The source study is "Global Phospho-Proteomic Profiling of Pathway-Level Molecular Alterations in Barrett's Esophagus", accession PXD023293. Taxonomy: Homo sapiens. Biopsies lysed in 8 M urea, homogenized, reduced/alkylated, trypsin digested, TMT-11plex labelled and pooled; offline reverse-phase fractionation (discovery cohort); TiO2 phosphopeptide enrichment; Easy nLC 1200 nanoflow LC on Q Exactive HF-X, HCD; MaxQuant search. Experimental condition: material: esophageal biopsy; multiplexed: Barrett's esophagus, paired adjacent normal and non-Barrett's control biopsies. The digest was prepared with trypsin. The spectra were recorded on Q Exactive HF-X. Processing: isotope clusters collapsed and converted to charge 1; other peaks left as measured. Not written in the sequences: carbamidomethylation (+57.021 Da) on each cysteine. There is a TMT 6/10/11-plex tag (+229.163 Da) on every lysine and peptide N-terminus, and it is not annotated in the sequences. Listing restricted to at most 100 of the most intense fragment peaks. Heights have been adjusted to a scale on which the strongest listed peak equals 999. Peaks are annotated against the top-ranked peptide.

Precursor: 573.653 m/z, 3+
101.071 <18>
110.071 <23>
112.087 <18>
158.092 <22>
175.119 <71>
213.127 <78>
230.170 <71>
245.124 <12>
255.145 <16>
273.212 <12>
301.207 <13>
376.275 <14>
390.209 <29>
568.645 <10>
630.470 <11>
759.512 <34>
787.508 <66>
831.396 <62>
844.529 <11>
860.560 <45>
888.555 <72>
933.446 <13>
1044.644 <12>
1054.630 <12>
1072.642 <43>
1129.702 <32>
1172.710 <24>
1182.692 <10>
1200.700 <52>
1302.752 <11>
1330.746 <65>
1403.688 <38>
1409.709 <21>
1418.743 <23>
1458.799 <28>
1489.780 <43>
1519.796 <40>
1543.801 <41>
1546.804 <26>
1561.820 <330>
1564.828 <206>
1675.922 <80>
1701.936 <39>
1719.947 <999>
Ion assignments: 175.119 y1 +R; 390.209 y3 +QS; 831.396 y7; 1418.743 y10 +KET; 301.207 b1 +A; 787.508 b3 +KE; 888.555 b4 +T; 1072.642 b6 +PS; 1200.700 b7 +Q; 158.092 y1-NH3; 245.124 y2-NH3; 1054.630 b6-H2O; 1182.692 b7-H2O; 273.212 a1; 630.470 a2; 759.512 a3; 860.560 a4; 1044.644 a6; 1172.710 a7; 101.071 Q immonium; 112.087 R-NH3 immonium; 230.170 whole tag
Candidates, best first: {"AKETPSQEQSR": "99%"}
Modifications: only the fixed ones
Chemical formula: C66[13C]8H125N19[15N]2O25
Theoretical neutral mass: 1717.9365 Da
Intensity explained: 25%
Taxon: Homo sapiens
Neutral mass: 1717.937 Da
Order not shown by the fragments: K2-E3, P5-S6, Q9-S10